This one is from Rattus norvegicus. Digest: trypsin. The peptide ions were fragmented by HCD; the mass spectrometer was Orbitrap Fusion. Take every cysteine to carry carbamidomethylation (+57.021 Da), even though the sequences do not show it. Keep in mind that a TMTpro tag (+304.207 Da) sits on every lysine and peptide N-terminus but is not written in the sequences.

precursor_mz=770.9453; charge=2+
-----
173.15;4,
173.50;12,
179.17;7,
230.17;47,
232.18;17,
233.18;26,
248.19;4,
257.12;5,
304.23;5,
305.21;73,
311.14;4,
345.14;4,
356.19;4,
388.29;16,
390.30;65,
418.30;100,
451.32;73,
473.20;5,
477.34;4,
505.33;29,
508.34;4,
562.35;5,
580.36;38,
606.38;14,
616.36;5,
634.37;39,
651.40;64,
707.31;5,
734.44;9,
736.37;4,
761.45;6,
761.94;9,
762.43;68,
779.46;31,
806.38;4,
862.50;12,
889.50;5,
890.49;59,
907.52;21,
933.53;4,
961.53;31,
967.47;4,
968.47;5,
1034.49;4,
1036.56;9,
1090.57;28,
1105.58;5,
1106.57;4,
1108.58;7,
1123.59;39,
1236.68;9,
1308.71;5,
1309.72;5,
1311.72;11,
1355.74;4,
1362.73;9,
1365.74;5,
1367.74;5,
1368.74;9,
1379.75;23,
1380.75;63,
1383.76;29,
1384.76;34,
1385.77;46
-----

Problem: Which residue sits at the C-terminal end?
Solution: K (lysine).

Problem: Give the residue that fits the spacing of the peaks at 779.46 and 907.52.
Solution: Spacing 128.06 -> glutamine (Q), residue mass 128.06.

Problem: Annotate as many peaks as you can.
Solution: y(1) +K at 451.32; y(2) +E at 580.36; y(3) +A at 651.40; y(4) +Q at 779.46; y(5) +Q at 907.52; y(6) +E at 1036.56; y(7) +S at 1123.59; b(1) +I at 418.30; b(2) +S at 505.33; b(3) +E at 634.37; b(4) +Q at 762.43; b(5) +Q at 890.49; b(6) +A at 961.53; b(7) +E at 1090.57; y(2)-H2O at 562.35; y(4)-H2O at 761.45; y(5)-H2O at 889.50; y(7)-H2O at 1105.58; y(7)-NH3 at 1106.57; b(3)-H2O at 616.36; a(1) at 390.30; a(2) at 477.34; a(3) at 606.38; a(4) at 734.44; a(5) at 862.50; a(6) at 933.53; precursor-H2O(2+) at 761.94; QQ internal at 257.12; SEQ internal at 345.14; SEQQ internal at 473.20; intact tag at 305.21

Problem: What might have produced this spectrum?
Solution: ISEQQAEK
Chance of being right: 99%

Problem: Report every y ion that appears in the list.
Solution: y1, y2, y3, y4, y5, y6 and y7.

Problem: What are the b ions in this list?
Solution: b1, b2, b3, b4, b5, b6 and b7.

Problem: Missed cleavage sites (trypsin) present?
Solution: Missed sites: 0.